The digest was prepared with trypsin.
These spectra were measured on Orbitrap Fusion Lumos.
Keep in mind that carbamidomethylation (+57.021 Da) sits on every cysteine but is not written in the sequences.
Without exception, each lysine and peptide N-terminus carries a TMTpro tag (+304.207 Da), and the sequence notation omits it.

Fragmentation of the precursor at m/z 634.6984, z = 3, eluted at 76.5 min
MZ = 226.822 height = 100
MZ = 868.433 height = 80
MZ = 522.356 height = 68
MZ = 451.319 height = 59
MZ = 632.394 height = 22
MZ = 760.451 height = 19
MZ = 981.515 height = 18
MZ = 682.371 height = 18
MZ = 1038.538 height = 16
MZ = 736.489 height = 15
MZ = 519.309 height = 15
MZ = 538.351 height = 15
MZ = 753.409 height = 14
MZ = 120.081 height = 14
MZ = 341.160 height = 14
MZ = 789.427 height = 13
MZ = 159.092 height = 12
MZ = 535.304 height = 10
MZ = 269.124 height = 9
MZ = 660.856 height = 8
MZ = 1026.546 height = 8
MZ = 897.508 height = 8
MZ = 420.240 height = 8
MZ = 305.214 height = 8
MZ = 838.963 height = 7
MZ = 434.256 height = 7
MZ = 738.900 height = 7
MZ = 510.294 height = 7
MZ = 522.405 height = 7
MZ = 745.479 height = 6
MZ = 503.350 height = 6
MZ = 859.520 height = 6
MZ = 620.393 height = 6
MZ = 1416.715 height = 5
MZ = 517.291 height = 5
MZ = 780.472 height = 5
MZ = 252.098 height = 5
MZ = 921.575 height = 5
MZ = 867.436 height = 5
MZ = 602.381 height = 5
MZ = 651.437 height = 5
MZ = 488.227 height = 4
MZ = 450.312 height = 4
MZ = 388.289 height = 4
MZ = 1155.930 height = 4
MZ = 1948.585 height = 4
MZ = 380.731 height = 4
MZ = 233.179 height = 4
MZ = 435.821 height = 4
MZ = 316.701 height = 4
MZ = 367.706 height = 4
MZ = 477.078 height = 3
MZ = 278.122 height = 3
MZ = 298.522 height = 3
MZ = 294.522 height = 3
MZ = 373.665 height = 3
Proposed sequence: ETFADIGQTLAK (confident)
Mods: only the fixed ones
Theoretical neutral mass: 1901.0755 Da
Mass error: -1.1 ppm
Share of listed intensity explained: 47%
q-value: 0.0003
Measured neutral mass: 1901.073 Da
Assigned peaks:
MZ = 226.822 height = 100 label = n/a
MZ = 868.433 height = 80 label = b5
MZ = 522.356 height = 68 label = y2
MZ = 451.319 height = 59 label = y1
MZ = 632.394 height = 22 label = n/a
MZ = 760.451 height = 19 label = n/a
MZ = 981.515 height = 18 label = b6
MZ = 682.371 height = 18 label = b3
MZ = 1038.538 height = 16 label = b7
MZ = 736.489 height = 15 label = y4
MZ = 519.309 height = 15 label = n/a
MZ = 538.351 height = 15 label = n/a
MZ = 753.409 height = 14 label = b4
MZ = 120.081 height = 14 label = Imm-F
MZ = 341.160 height = 14 label = n/a
MZ = 789.427 height = 13 label = n/a
MZ = 159.092 height = 12 label = n/a
MZ = 535.304 height = 10 label = b2
MZ = 269.124 height = 9 label = n/a
MZ = 660.856 height = 8 label = n/a
MZ = 1026.546 height = 8 label = n/a
MZ = 897.508 height = 8 label = n/a
MZ = 420.240 height = 8 label = n/a
MZ = 305.214 height = 8 label = cleaved tag
MZ = 838.963 height = 7 label = n/a
MZ = 434.256 height = 7 label = b1
MZ = 738.900 height = 7 label = n/a
MZ = 510.294 height = 7 label = n/a
MZ = 522.405 height = 7 label = n/a
MZ = 745.479 height = 6 label = n/a
MZ = 503.350 height = 6 label = n/a
MZ = 859.520 height = 6 label = n/a
MZ = 620.393 height = 6 label = n/a
MZ = 1416.715 height = 5 label = n/a
MZ = 517.291 height = 5 label = b2-H2O
MZ = 780.472 height = 5 label = n/a
MZ = 252.098 height = 5 label = n/a
MZ = 921.575 height = 5 label = y6
MZ = 867.436 height = 5 label = n/a
MZ = 602.381 height = 5 label = n/a
MZ = 651.437 height = 5 label = n/a
MZ = 488.227 height = 4 label = n/a
MZ = 450.312 height = 4 label = n/a
MZ = 388.289 height = 4 label = n/a
MZ = 1155.930 height = 4 label = n/a
MZ = 1948.585 height = 4 label = n/a
MZ = 380.731 height = 4 label = n/a
MZ = 233.179 height = 4 label = n/a
MZ = 435.821 height = 4 label = n/a
MZ = 316.701 height = 4 label = n/a
MZ = 367.706 height = 4 label = n/a
MZ = 477.078 height = 3 label = n/a
MZ = 278.122 height = 3 label = n/a
MZ = 298.522 height = 3 label = n/a
MZ = 294.522 height = 3 label = n/a
MZ = 373.665 height = 3 label = n/a